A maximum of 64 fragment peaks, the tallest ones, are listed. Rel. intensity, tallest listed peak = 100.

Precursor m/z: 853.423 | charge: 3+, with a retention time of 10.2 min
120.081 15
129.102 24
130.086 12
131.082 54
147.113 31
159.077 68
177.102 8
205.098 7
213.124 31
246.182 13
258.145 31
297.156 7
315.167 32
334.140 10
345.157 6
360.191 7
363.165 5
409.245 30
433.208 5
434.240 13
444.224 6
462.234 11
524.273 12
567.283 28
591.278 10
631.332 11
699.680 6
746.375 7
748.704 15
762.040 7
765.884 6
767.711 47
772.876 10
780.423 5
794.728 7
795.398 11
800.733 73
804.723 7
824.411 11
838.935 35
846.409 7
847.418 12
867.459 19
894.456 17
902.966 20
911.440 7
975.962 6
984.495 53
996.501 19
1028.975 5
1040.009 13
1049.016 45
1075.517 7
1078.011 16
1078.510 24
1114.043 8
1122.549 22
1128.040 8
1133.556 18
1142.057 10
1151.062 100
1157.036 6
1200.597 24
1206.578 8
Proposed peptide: SAVGFEYQGKTEKHESQKDYVK
Assignment confidence: secure
PTMs: none | Protein: Src substrate cortactin (CTTN, Q14247) | Residues: 209-230 | Observed mass: 2557.247 Da | Order not fixed by the main ion series: G9-K10, T11-E12, Q17-K18
Peak labels:
y1+	147.113
y2+	246.182
y3+	409.245
y4+	524.273
y6+	780.423
y7+	867.459
y8+	996.501
y9+	1133.556
y9++	567.283
y10++	631.332
y12++	746.375
y14++	838.935
y15++	902.966
y16++	984.495
y17++	1049.016
y18++	1122.549
y19++	1151.062
y19+++	767.711
y20++	1200.597
y20+++	800.733
y21+++	824.411
b2+	159.077
b3+	258.145
b4+	315.167
b5+	462.234
b6+	591.278
b15++	846.409
b19++	1075.517
b20++	1157.036
b21++	1206.578
y1-H2O+	129.102
y1-NH3+	130.086
y15-NH3++	894.456
y17-H2O++	1040.009
y18-NH3++	1114.043
y19-H2O++	1142.057
b4-H2O+	297.156
b5-H2O+	444.224
b14-H2O++	772.876
a2+	131.082
a5+	434.240
precursor-H2O+++	847.418
int. GF-CO	177.102
int. GF	205.098
int. GFE	334.140
int. VGFE	433.208
immonium F	120.081

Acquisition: Sample from Homo sapiens. Recorded for this sample: clinical group: histologically normal; time: fetal; material: ovary; extract: basic reversed-phase peptide fractionation; method: basic reversed-phase fractionation, LTQ Orbitrap Velos; fraction: 16. Enzymatic digestion was performed using trypsin. Peptide fragmentation: HCD.